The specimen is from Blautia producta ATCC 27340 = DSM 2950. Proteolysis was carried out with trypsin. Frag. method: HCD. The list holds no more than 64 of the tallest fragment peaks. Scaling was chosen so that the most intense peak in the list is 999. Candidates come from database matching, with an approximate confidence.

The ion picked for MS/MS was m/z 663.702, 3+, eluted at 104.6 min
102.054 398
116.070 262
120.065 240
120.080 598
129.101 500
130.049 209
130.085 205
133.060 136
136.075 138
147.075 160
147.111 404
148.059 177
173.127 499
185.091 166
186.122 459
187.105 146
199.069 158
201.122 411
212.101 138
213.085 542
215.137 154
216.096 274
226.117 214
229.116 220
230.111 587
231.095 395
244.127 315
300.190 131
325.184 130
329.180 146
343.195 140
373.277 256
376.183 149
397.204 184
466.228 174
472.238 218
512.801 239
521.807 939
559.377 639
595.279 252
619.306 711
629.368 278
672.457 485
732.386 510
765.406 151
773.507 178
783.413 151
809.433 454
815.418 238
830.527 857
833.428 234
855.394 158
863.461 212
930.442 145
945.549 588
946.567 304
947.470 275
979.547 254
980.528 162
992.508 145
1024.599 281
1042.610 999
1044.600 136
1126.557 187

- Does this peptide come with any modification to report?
  No modification to report.

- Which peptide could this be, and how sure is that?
  DKVEFITNPDGTISVLIK [almost certain]

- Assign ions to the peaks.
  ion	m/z
y1	147.111
y3	373.277
y5	559.377
y6	672.457
y7	773.507
y8	830.527
y9	945.549
y10	1042.610
y10++	521.807
b2	244.127
b3	343.195
b4	472.238
b5	619.306
b6	732.386
b7	833.428
b8	947.470
y1-H2O	129.101
y1-NH3	130.085
y10-H2O	1024.599
y10-H2O++	512.801
b2-H2O	226.117
b3-H2O	325.184
b7-H2O	815.418
b8-NH3	930.442
internal IS-CO	173.127
internal PD-CO	185.091
internal SV	187.105
internal IS	201.122
internal NP	212.101
internal PD	213.085
internal IT	215.137
internal TN	216.096
internal VE	229.116
internal ISV	300.190
internal ITN	329.180
internal VEF	376.183
immonium E	102.054
immonium F	120.080

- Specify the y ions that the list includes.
  y1, y3, y5, y6, y7, y8, y9 and y10.

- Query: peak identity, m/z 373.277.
  At m/z 373.277: y3, corresponding to the last 3 residues (LIK), charge 1+.

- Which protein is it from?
  Nucleoid-associated protein (GXM18_00055, A0ABX6J1Z1), residues 316 to 333.